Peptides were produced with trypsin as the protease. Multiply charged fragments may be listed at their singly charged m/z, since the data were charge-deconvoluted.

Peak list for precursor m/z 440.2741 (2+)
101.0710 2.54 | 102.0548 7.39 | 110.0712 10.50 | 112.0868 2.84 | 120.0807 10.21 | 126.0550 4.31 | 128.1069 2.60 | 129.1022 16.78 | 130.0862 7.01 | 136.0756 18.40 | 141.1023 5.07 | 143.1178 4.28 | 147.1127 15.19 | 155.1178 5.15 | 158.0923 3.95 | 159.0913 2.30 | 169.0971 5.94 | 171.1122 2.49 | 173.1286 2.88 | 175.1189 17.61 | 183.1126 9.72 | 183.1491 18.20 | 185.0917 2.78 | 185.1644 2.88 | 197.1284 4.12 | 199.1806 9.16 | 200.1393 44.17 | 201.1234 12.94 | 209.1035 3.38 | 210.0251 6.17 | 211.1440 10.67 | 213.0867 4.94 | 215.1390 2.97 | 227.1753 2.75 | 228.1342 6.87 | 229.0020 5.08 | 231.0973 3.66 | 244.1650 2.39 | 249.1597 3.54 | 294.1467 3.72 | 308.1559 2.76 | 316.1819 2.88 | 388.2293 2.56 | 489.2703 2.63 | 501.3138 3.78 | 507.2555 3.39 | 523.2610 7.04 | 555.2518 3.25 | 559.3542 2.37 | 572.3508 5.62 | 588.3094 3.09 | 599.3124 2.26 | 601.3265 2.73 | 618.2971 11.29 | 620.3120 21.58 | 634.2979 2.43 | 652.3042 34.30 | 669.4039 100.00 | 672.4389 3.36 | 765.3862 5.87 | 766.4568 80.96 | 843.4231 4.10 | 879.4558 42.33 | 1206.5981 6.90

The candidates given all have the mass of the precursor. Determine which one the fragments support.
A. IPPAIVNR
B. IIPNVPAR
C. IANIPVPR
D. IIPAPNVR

Candidate A. Matched b and y ions stand at 7 for A, 3 for B, 2 for C and 4 for D.

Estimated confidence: 0.99
Peak identities: 112.0868 (imm(R-NH3)) | 158.0923 (y1-NH3+) | 175.1189 (y1+) | 183.1491 (a2+) | 211.1440 (b2+) | 388.2293 (y3+) | 501.3138 (y4+) | 572.3508 (y5+) | 669.4039 (y6+) | 766.4568 (y7+)